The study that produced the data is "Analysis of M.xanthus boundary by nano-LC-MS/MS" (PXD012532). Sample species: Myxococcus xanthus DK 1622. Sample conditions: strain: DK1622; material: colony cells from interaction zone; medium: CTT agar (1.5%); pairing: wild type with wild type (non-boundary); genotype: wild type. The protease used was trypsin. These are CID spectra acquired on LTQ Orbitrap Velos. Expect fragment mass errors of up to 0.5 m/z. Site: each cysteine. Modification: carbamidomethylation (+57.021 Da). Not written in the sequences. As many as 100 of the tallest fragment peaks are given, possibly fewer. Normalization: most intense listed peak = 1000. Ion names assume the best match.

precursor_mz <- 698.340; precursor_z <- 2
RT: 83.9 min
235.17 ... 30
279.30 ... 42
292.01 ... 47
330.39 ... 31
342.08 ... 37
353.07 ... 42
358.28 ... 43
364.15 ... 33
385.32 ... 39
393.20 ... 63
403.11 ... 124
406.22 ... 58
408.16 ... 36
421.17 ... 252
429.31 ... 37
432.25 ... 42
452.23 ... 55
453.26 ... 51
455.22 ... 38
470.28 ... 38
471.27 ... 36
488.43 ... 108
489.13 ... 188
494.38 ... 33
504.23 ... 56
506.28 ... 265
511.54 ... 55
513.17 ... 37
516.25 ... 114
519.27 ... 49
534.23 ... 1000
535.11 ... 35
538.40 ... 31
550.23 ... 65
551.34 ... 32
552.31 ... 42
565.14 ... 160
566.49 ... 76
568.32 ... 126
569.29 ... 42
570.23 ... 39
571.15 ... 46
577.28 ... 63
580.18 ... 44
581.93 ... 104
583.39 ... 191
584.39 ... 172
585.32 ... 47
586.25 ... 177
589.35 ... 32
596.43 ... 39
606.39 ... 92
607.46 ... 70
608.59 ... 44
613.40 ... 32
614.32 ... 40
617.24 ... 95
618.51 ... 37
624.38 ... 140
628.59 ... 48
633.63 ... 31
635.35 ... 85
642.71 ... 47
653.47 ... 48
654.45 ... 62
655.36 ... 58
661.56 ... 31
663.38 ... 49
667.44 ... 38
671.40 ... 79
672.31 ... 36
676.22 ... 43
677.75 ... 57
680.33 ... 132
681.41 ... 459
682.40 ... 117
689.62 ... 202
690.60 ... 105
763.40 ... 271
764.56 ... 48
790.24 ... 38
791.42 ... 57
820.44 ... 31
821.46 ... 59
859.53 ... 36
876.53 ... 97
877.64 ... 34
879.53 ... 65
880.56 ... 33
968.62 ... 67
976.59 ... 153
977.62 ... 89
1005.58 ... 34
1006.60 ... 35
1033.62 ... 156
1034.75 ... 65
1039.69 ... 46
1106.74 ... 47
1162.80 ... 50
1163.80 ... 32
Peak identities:
- 432.25: y3 +QER
- 519.27: y4 +S
- 606.39: y5 +S
- 820.44: y7 +LT
- 358.28: b3 +DLE
- 429.31: b4 +A
- 671.40: b6-H2O
- 689.62: precursor-H2O 2+
- 672.31: b6-H2O isotope
Possible sequences: {"DLEAFLTSSQER": 0.90}
Modifications: none
Matched intensity: 7%
Backbone bonds with an ion: 6 of 11
Protein match: argininosuccinate synthase (argG, Q1D261)
Organism: Myxococcus xanthus
Stretches of unproven order: D1-E3, L6-T7, Q10-R12